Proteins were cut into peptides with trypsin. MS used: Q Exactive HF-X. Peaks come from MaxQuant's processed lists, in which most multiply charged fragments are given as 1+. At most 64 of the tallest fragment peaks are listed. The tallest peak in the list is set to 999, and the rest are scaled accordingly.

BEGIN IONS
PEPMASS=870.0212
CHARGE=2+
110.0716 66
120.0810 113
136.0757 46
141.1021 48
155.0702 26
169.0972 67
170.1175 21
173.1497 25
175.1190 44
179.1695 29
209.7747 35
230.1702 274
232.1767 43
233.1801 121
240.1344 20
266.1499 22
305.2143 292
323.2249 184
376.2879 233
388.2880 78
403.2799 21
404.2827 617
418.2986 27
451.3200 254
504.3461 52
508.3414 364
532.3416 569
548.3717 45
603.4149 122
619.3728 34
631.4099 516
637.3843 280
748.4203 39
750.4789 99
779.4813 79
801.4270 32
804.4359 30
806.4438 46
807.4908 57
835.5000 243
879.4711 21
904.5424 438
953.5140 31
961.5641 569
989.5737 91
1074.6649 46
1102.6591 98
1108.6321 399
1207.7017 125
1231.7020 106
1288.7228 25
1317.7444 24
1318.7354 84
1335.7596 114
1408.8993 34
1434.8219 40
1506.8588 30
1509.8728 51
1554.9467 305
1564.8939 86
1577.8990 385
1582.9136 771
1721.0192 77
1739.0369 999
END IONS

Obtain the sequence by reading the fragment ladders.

The precursor is at m/z 870.0212, its charge is 2+, and its neutral mass is 1738.028 Da.

y ladder, read from the C-terminal end, beginning with water plus a proton (19.018):
y1 451.3200: +432.3022 = K(+304.21)
y2 508.3414: +57.0214 = G
y3 637.3843: +129.0429 = E
y5 807.4908: +170.1065 = tentatively A + V, or G + L/I, order unknown
y6 904.5424: +97.0516 = P
y7 961.5641: +57.0217 = G
y8 1108.6321: +147.0680 = F
y9 1207.7017: +99.0696 = V
y10 1335.7596: +128.0579 = Q
Gap from the last y ion to MH+: 403.28 = V with the terminal +304.21

b ladder from the N-terminus, baseline proton = 1.007:
b1 404.2827: +403.2754 = V with the terminal +304.21
b2 532.3416: +128.0589 = Q
b3 631.4099: +99.0683 = V
b5 835.5000: +204.0901 = tentatively F + G, order unknown
b7 989.5737: +154.0737 = tentatively G + P, order unknown
b8 1102.6591: +113.0854 = L/I
b9 1231.7020: +129.0429 = E
b10 1288.7228: +57.0208 = G
From: last b ion; to: whole peptide (MH+ - H2O); difference: 432.30 = K(+304.21)

b 989.5737 plus y 807.4908 differs from the neutral mass plus two protons by 57.02 = G

The peptide that matches is [TMTpro]-VQVFGPGIEGK[TMTpro], with a calculated mass of 1738.027 Da. The steps do not tell L from I, so the letters chosen there are not shown by the ladders.

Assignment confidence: 99%
Fragment ions: 120.08 [Imm-F] | 305.21 [whole tag] | 376.29 [a_1] | 404.28 [b_1] | 451.32 [y_1] | 504.35 [a_2] | 508.34 [y_2] | 532.34 [b_2] | 603.41 [a_3] | 619.37 [y_3-H2O] | 631.41 [b_3] | 637.38 [y_3] | 807.49 [y_5] | 835.50 [b_5] | 904.54 [y_6] | 961.56 [y_7] | 989.57 [b_7] | 1074.66 [a_8] | 1102.66 [b_8] | 1108.63 [y_8] | 1207.70 [y_9] | 1231.70 [b_9] | 1288.72 [b_10] | 1317.74 [y_10-H2O] | 1318.74 [y_10-NH3] | 1335.76 [y_10] | 1739.04 [prec]